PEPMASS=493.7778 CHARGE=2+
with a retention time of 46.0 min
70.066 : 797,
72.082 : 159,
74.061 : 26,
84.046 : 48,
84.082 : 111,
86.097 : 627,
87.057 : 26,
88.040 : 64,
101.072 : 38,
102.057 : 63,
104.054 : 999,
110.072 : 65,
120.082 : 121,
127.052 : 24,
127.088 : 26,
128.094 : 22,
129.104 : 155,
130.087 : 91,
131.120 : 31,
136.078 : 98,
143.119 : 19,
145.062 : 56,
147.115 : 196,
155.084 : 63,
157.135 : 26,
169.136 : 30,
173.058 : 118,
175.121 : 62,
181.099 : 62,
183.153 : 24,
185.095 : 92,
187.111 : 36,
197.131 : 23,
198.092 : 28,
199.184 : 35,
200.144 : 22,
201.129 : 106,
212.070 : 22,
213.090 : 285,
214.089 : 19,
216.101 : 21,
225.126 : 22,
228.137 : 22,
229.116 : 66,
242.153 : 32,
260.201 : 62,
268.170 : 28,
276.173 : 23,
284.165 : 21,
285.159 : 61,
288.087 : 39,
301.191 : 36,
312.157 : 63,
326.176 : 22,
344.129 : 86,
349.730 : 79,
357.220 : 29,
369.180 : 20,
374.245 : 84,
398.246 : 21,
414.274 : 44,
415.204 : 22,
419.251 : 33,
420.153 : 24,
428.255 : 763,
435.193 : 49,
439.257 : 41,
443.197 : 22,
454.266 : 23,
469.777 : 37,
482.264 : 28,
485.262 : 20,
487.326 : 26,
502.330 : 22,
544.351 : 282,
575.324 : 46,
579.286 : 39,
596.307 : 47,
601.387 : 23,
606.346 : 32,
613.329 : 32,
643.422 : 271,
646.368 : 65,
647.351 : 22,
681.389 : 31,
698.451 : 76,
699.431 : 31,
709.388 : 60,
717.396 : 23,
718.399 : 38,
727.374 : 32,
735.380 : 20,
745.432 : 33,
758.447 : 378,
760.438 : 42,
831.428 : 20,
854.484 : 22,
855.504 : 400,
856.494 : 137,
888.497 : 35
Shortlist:
1) MPDVGLNLK (confidence 99%)
Modifications: none; Formula: C43H75N11O13S; Calculated mass: 985.5267 Da; Backbone bonds with an ion: 8 of 8; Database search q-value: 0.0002; Protein: Neuroblast differentiation-associated protein AHNAK (AHNAK, Q09666); Precursor neutral mass: 985.541 Da; Stretches of unproven order: none
Labelled peaks: 70.066 is immonium P; 72.082 is immonium V; 84.082 is immonium K-NH3; 86.097 is immonium L/I; 87.057 is immonium N; 88.040 is immonium D; 104.054 is immonium M; 129.104 is y1-H2O; 130.087 is y1-NH3; 147.115 is y1; 185.095 is internal PD-CO; 213.090 is internal PD; 228.137 is internal LN; 260.201 is y2; 285.159 is internal GLN; 312.157 is internal PDV; 344.129 is b3; 357.220 is y3-NH3; 369.180 is internal PDVG; 374.245 is y3; 398.246 is internal GLNL; 415.204 is a4; 419.251 is y8-H2O++; 428.255 is y8++; 443.197 is b4; 482.264 is internal PDVGL; 485.262 is p-NH3++; 487.326 is y4; 544.351 is y5; 596.307 is internal PDVGLN; 643.422 is y6; 758.447 is y7; 855.504 is y8

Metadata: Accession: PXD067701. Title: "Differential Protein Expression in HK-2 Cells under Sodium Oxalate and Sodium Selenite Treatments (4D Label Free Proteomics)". Source organism: Homo sapiens. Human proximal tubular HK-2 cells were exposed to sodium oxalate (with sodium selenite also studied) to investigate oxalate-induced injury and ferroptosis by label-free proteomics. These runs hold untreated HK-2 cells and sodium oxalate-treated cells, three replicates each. Recorded for this sample: strain: HK-2; material: cells. The enzyme used for digestion was trypsin. Instrument: Q Exactive, HCD.